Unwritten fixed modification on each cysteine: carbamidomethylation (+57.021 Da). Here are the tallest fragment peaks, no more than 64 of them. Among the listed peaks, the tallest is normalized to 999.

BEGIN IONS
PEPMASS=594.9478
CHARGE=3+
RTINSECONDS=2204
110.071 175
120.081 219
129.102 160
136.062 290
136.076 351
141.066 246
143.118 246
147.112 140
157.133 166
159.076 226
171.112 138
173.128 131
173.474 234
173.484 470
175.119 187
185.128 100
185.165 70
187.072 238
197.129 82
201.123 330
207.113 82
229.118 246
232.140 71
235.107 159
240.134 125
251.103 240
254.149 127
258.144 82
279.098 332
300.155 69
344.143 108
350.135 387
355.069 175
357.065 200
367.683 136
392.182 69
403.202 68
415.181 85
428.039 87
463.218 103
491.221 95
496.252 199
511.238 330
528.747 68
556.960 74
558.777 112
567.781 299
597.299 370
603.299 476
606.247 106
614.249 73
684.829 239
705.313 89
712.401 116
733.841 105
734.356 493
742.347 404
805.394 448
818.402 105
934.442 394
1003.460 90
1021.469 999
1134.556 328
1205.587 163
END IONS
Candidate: ADIDYALSEAHTTYGR
Assignment confidence: 99%
Mods: none
Molecular formula: C77H115N21O28
Theoretical neutral mass: 1781.8220 Da
Bonds covered: 13 of 15
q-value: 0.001
Organism: Alicyclobacillus acidoterrestris
Observed mass: 1781.822 Da
Order not shown by the fragments: A1-D2, T13-Y14
What each peak is:
110.071 Imm-H
136.076 Imm-Y
157.133 int. AL-CO
159.076 a_2
173.128 int. LS-CO
175.119 y_1
185.128 int. AL
187.072 b_2
201.123 int. LS
207.113 int. YA-CO
229.118 int. DI
232.140 y_2
235.107 int. YA
251.103 int. DY-CO
279.098 int. DY
300.155 b_3
344.143 int. DID
350.135 int. DYA
367.683 y_6^2+
392.182 int. IDY
403.202 y_7^2+
415.181 b_4
463.218 int. IDYA
496.252 y_4
511.238 y_9^2+
558.777 y_10-H2O^2+
567.781 y_10^2+
597.299 y_5
603.299 y_11^2+
684.829 y_12^2+
734.356 y_6
742.347 y_13^2+
805.394 y_7
934.442 y_8
1003.460 y_9-H2O
1021.469 y_9
1134.556 y_10
1205.587 y_11

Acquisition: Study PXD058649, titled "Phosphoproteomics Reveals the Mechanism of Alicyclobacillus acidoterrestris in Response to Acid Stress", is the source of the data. Origin (species): Alicyclobacillus acidoterrestris. Digestion enzyme: trypsin. The instrument was Q Exactive HF, and the fragmentation method was HCD.